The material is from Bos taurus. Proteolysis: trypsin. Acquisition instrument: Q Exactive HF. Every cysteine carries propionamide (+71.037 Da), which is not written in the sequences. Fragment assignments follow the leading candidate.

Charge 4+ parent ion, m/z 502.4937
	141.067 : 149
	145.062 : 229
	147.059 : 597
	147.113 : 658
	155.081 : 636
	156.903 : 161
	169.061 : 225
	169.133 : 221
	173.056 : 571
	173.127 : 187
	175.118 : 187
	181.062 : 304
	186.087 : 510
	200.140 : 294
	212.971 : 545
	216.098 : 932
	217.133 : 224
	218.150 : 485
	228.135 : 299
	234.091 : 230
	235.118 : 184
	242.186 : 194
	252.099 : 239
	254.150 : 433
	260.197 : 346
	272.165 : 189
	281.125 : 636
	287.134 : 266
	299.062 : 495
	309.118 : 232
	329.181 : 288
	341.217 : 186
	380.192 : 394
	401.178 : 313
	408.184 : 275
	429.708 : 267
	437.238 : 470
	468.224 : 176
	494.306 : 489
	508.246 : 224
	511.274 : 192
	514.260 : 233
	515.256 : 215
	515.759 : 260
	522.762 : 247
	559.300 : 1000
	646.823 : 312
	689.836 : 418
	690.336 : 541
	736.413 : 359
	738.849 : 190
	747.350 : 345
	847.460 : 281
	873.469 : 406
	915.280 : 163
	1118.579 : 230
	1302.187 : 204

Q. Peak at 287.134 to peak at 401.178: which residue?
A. Gap: 114.044 | Match: asparagine (N) | Residue mass: 114.043

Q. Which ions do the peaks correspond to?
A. 147.113 [y1 +K], 260.197 [y2 +L], 494.306 [y4 +PH], 736.413 [y6 +NQ], 873.469 [y7 +H], 437.238 [y7 2+], 559.300 [y9 2+ +PF], 689.836 [y11 2+ +SC], 747.350 [y12 2+ +D], 216.098 [b2 +SQ], 287.134 [b3 +A], 401.178 [b4 +N], 514.260 [b5 +L], 242.186 [y2-H2O], 690.336 [y11 2+ M+1]

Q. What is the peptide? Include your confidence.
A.
1) SQANLDSCPFHNQPHLK - 99%

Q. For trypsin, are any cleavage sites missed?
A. No missed cleavages.

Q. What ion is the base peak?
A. m/z 559.300 is y9 2+: the last 9 residues (PFHNQPHLK), charge 2+.